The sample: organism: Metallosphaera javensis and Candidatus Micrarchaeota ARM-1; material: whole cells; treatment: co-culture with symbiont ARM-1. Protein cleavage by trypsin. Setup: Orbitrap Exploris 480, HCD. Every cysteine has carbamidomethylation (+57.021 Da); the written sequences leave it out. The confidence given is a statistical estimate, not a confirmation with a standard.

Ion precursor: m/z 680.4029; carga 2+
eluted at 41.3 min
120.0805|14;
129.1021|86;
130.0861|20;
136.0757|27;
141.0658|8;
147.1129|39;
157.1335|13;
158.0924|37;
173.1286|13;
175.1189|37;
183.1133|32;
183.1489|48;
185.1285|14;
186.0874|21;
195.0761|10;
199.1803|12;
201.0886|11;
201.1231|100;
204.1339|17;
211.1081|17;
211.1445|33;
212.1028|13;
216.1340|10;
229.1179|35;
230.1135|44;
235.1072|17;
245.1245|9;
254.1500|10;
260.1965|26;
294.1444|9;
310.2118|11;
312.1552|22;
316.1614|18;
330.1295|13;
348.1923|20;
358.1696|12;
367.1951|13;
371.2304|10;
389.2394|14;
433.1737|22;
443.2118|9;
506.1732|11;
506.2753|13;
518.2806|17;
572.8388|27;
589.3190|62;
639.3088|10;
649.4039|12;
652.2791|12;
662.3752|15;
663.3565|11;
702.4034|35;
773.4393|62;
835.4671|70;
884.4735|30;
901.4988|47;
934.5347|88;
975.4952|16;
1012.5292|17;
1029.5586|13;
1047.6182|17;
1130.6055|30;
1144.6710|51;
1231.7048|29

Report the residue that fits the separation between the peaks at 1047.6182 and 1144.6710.
Observed difference: 97.0528. Matching residue: proline (P). Residue mass: 97.0528.

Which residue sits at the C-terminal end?
Arginine, i.e. R.

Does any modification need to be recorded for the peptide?
No, none to report.

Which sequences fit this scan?
KSPIVGELVVYR (99%)

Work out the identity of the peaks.
136.08 (immonium Y), 158.09 (y1-NH3), 175.12 (y1), 216.13 (b2), 310.21 (int(PIV)), 572.84 (y10++), 649.40 (y5), 835.47 (y7), 934.53 (y8), 1047.62 (y9), 1144.67 (y10), 1231.70 (y11)

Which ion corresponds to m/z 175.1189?
Peak at m/z 175.1189, assigned y1: the last residue (R), charge 1+.

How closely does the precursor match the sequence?
The computed m/z is 680.4034; the error is therefore -0.7 ppm.

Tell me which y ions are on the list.
y1, y5, y7, y8, y9, y10 and y11.